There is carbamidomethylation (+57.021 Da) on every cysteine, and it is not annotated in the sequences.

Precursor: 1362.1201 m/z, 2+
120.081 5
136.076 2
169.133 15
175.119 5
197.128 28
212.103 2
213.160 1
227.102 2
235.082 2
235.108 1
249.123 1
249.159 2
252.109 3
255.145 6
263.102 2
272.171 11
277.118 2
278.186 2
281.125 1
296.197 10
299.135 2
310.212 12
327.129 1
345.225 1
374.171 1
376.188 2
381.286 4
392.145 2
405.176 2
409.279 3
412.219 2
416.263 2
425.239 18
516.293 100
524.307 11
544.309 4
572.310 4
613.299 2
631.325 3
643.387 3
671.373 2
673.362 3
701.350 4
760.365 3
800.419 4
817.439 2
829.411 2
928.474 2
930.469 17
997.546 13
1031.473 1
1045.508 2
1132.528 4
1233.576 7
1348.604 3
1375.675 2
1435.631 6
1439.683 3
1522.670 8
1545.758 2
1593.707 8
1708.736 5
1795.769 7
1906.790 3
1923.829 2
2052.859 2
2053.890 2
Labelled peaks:
ion	m/z
y4	516.293
b2	197.128
PVLD internal	425.239
y8	930.469
a2	169.133
PVL internal	310.212
y2	272.171
b5	524.307
b3	296.197
y14	1522.670
y15	1593.707
y17	1795.769
y11	1233.576
y13	1435.631
y2-NH3	255.145
y16	1708.736
y1	175.119
imm. F	120.081
b7	800.419
a4	381.286
y10	1132.528
PVLDFE internal	701.350
PVLDF internal	572.310
b4	409.279
a6	643.387
y12	1348.604
y5	631.325
y18-NH3	1906.790
y6	760.365
LDF internal	376.188
b8	928.474
FE internal	277.118
y18	1923.829
DF internal	263.102
DFE internal	392.145
b6	671.373
FEQ internal	405.176
b3-H2O	278.186
y19	2052.859
y9	1045.508
DF-CO internal	235.108
VL internal	213.160
FE-CO internal	249.123
Hits: {"VPVLDFEQSDASSDTSDGIEDPFPR": "firm, 99%"}
Bond coverage: 21 of 24
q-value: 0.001
Stretches of unproven order: V1-P2, G18-I19, P22-F23

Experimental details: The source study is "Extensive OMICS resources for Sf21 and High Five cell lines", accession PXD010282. Species in the dataset: Spodoptera frugiperda and Trichoplusia ni. The sample: strain: Sf21; material: cells; extract: tryptic peptides, high pH reversed-phase prefractionated; method: MaxQuant Andromeda peak list, HCD FTMS. The peptides result from digestion with trypsin. The peak lists were processed by MaxQuant, which moves fragments of known charge to their 1+ m/z.